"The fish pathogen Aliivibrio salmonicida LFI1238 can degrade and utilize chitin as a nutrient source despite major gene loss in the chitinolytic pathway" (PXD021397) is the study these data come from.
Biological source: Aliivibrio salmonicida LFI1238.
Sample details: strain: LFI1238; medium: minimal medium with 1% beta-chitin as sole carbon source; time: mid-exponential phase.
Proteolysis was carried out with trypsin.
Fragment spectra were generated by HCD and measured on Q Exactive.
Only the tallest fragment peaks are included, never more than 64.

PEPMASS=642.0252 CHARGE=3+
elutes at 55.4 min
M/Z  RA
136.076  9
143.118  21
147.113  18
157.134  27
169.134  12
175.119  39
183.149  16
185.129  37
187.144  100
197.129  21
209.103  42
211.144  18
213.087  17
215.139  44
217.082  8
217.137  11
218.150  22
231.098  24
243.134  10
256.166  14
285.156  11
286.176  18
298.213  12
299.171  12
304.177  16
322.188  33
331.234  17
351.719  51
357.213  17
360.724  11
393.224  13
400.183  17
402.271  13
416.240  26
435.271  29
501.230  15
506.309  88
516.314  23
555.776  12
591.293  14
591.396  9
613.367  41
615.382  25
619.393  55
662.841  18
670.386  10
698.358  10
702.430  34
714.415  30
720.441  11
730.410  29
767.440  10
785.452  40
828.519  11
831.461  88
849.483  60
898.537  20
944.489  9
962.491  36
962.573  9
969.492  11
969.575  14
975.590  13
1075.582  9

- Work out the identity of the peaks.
    147.11 y1
  157.13 internal-AI-CO
  185.13 internal-AI
  209.10 b2
  213.09 internal-TE-H2O
  217.08 internal-TD
  218.15 y2
  231.10 internal-TE
  243.13 internal-EL
  256.17 internal-ALA
  285.16 internal-VNA
  298.21 internal-AII
  299.17 internal-NAL
  304.18 b3-H2O
  322.19 b3
  331.23 y3
  351.72 b7-H2O^2
  360.72 b7^2
  400.18 internal-DVNA
  402.27 y4
  435.27 b4
  506.31 b5
  516.31 y5
  591.40 a6
  615.38 y6
  619.39 b6
  702.43 b7-H2O
  720.44 b7
  730.41 y7
  831.46 y8
  849.48 b8
  944.49 y9-H2O
  962.49 y9
  962.57 b9
  1075.58 y10

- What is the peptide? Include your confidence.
  HAIIAITELMTDVNALAK
Confidence: high
Lower-ranked matches: n/a
Another precursor seems to contribute: TIAAIEAGDKEAATAALAIATPLLDR, 4+, precursor 642.36. Ions: y1 175.12, b2 215.14, b3 286.18, b4 357.21, y5 613.37, y6 714.42, y7 785.45, y8 898.54, y9 969.58